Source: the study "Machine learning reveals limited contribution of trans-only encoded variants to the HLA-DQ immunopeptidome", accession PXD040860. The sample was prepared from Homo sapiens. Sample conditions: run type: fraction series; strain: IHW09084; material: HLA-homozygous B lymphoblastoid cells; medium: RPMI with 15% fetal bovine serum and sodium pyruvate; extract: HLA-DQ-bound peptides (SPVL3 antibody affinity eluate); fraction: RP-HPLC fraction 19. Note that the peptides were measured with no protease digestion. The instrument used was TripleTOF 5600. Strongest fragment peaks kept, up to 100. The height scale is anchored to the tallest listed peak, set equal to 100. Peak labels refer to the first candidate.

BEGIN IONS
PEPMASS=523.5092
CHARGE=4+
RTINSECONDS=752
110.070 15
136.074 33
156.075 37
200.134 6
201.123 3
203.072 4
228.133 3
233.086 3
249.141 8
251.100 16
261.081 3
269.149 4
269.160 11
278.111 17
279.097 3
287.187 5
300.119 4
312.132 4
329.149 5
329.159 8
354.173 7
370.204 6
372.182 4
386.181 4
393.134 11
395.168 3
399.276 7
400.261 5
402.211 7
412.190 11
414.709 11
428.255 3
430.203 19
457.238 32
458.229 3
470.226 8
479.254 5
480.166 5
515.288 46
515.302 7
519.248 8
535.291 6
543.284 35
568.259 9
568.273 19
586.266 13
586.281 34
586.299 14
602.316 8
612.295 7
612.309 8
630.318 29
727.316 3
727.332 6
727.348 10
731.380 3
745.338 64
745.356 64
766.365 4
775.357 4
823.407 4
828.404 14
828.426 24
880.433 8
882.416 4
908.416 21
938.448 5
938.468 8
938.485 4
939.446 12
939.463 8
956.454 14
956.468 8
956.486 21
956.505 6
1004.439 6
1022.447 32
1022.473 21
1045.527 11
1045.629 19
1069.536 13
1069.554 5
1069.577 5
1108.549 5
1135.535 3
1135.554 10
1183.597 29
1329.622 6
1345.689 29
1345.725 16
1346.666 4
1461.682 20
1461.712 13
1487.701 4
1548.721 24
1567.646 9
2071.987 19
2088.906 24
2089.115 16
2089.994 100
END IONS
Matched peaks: 745.338 is b14 2+, 515.288 is y5, 828.426 is y8, 1022.473 is b9, 110.070 is imm. H, 1069.536 is y11, 412.190 is b7 2+, 414.709 is y8 2+, 519.248 is precursor-NH3 4+, 602.316 is y6, 249.141 is y5-H2O 2+, 428.255 is y4, 458.229 is y9 2+, 731.380 is y7
Assignment: M(+15.99)HLPDGRAQPGSPESSGQPK-(-0.98)
Confidence: highly likely, 90%
PTMs: oxidation on M1 and amidation on the C-terminus
Formula: C86H139N29O30S
Error: +5.4 ppm
Intensity explained: 18%
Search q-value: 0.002